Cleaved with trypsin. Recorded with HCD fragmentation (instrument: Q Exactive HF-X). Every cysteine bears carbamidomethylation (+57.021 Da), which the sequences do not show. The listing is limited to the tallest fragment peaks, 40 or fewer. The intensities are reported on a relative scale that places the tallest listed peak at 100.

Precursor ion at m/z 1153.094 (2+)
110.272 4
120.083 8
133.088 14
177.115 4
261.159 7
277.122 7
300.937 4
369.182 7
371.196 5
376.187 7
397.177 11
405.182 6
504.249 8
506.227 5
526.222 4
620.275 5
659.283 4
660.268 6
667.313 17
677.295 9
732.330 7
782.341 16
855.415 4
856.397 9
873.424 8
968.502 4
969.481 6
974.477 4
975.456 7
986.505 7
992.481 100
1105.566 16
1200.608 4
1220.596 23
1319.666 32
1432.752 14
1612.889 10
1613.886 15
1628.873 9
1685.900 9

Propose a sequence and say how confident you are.
- AAFDTNGPVIVDIPIDYQDNK | 90%

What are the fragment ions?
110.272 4 none
120.083 8 Imm-F
133.088 14 none
177.115 4 none
261.159 7 y2
277.122 7 none
300.937 4 none
369.182 7 none
371.196 5 none
376.187 7 y3
397.177 11 none
405.182 6 b4
504.249 8 y4
506.227 5 b5
526.222 4 none
620.275 5 b6
659.283 4 b7-H2O
660.268 6 b7-NH3
667.313 17 y5
677.295 9 b7
732.330 7 internal PIDYQD
782.341 16 y6
855.415 4 b9-H2O
856.397 9 b9-NH3
873.424 8 b9
968.502 4 b10-H2O
969.481 6 b10-NH3
974.477 4 y8-H2O
975.456 7 y8-NH3
986.505 7 b10
992.481 100 y8
1105.566 16 y9
1200.608 4 b12
1220.596 23 y10
1319.666 32 y11
1432.752 14 y12
1612.889 10 none
1613.886 15 none
1628.873 9 y14
1685.900 9 y15

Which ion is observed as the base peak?
The peak at m/z 992.481 is the ion y8, which here means the last 8 residues (PIDYQDNK), charge 1+.

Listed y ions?
y2, y3, y4, y5, y6, y8, y9, y10, y11, y12, y14 and y15.

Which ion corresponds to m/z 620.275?
The peak at m/z 620.275 is the ion b6, which here means the first 6 residues (AAFDTN), charge 1+.

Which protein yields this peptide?
Acetolactate synthase AlsS (CKN69_12080, A0A5F0MCT4, Carnobacterium divergens), residues 522 to 542.